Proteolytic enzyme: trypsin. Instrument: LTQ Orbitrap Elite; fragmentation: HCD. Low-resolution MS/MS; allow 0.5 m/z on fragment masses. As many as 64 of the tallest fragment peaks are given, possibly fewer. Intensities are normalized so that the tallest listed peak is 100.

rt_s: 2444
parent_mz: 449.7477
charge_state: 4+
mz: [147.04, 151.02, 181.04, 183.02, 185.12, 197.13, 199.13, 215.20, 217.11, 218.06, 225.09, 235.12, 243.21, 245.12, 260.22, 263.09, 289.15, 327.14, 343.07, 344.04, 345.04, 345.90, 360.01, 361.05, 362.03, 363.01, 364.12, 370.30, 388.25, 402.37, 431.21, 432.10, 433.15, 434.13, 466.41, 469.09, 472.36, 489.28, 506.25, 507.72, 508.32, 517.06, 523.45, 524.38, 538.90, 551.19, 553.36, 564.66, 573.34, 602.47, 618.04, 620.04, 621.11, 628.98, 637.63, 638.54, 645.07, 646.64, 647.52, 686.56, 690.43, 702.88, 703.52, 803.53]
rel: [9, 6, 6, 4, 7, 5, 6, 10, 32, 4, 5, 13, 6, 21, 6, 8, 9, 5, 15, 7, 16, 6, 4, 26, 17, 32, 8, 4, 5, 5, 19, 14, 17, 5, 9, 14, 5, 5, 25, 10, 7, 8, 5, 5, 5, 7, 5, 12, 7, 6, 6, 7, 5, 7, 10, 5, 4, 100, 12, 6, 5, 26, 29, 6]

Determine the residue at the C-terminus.
Lysine [K].

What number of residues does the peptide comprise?
15 residues long.

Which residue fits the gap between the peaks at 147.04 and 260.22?
The difference is 113.18, which corresponds to leucine or isoleucine (L/I), residue mass 113.08.

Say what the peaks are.
- y1 +K, 147.04
- y2 +L, 260.22
- y3 +T, 361.05
- y4 +Q, 489.28
- y5 +I, 602.47
- y10(2+), 618.04
- y11(2+) +G, 646.64
- y12(2+) +I, 702.88
- y12(3+), 469.09
- b2 +FD, 263.09
- y2-NH3, 243.21
- a2, 235.12
- b2-H2O or y4(2+), 245.12

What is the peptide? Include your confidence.
FDEIGLRPEHIQTLK (99%)

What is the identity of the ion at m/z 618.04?
The m/z 618.04 peak is y10(2+), meaning the last 10 residues (LRPEHIQTLK), charge 2+.

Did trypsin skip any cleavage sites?
Zero.

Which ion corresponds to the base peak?
Ion y11(2+) is the peak at m/z 646.64: the last 11 residues (GLRPEHIQTLK), charge 2+.

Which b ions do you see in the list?
b2.